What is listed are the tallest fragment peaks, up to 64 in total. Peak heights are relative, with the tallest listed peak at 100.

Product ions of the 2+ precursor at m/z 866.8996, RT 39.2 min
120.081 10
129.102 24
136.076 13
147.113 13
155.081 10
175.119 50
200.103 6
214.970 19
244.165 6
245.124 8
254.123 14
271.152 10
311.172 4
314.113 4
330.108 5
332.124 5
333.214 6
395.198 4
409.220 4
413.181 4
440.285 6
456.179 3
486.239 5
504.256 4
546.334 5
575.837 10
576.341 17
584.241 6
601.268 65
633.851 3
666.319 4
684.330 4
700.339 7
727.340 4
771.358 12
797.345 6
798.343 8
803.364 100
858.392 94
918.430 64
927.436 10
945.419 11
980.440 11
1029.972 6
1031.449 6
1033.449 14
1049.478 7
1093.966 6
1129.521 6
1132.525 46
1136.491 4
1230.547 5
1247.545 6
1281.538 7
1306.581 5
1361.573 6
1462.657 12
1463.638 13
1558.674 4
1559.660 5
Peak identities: 175.119 y1, 409.220 y3, 684.330 y6, 771.358 y7, 918.430 y8, 1033.449 y9, 1132.525 y10, 1247.545 y11, 1361.573 y12, 1462.657 y13, 271.152 b2, 486.239 b4, 601.268 b5, 700.339 b6, 1049.478 b9, 1136.491 b10, 1558.674 b14, 245.124 y2-NH3, 666.319 y6-H2O, 1230.547 y11-NH3, 254.123 b2-NH3, 584.241 b5-NH3, 797.345 b7-H2O, 798.343 b7-NH3, 945.419 b8-NH3, 1031.449 b9-H2O, 1306.581 b12-H2O, 858.392 precursor-NH3²⁺, 120.081 Imm-F
Sequence: NRTNDVDFSSSTFSR (very high, 99%)
PTMs: none | Mass error: +2.0 ppm | Intensity explained: 59% | Species: Mus musculus

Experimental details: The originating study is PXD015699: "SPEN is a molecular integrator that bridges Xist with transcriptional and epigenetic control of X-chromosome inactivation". Sample organism: Mus musculus. Sample conditions: material: nuclear extract; extract: GFP-trap immunoprecipitate. The protease used was trypsin. Note that the data were acquired on Q Exactive HF-X with HCD fragmentation.